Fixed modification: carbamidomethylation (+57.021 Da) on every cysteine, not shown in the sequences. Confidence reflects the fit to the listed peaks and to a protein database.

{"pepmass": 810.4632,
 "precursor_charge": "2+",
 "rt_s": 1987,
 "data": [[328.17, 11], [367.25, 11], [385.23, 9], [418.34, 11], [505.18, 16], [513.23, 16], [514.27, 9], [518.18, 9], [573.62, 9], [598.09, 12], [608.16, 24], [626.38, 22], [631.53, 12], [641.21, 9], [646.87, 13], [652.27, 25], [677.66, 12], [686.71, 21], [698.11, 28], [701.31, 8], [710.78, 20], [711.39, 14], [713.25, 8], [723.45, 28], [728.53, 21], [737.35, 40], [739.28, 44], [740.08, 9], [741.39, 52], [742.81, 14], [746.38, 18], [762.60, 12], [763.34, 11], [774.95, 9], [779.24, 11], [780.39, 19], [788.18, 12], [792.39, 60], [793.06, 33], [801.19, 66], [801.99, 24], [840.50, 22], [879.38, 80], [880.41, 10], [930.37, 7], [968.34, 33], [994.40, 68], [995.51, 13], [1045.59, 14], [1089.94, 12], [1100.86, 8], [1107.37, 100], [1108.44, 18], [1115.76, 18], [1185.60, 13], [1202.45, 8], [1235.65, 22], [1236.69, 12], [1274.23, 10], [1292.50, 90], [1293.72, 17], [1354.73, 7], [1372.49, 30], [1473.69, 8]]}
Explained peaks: 418.34 is y4, 505.18 is y5 +S, 652.27 is y6 +F, 780.39 is y7 +Q, 879.38 is y8 +V, 994.40 is y9 +D, 1107.37 is y10 +L, 1235.65 is y11 +K, 1292.50 is y12 +G, 646.87 is y12++, 710.78 is y13++ +K, 739.28 is y14++ +G, 774.95 is y15++ +A, 328.17 is b4, 385.23 is b5 +G, 513.23 is b6 +K, 626.38 is b7 +L, 741.39 is b8 +D, 840.50 is b9 +V, 968.34 is b10 +Q, 1202.45 is b12 +FS, 1372.49 is b14 +GL, 1473.69 is b15 +T, 737.35 is b15++, 763.34 is y7-NH3, 367.25 is b5-H2O, 608.16 is b7-H2O, 723.45 is b8-H2O, 1185.60 is b12-NH3, 1354.73 is b14-H2O, 713.25 is a8, 801.19 is precursor-H2O++, 880.41 is y8 iso1, 995.51 is y9 iso1, 1108.44 is y10 iso1, 1236.69 is y11 iso1
Sequence: AAGKGKLDVQFSGLTK
How sure: 99%
PTMs: none
Molecular formula: C72H122N20O22
Calculated monoisotopic mass: 1618.9043 Da
Error: +4.7 ppm
Matched intensity: 69%
Cleavages seen: 14 of 15
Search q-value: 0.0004
Protein match: Filamin-A (FLNA, P21333)
Location: 901-916
Protein's organism: Homo sapiens
Order not shown by the fragments: G13-L14

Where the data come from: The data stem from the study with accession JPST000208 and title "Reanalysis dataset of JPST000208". Biological source: Homo sapiens. Protein digestion was performed with trypsin. Acquisition instrument: LTQ Orbitrap Velos. MS2 resolution: low (0.5 m/z tolerance).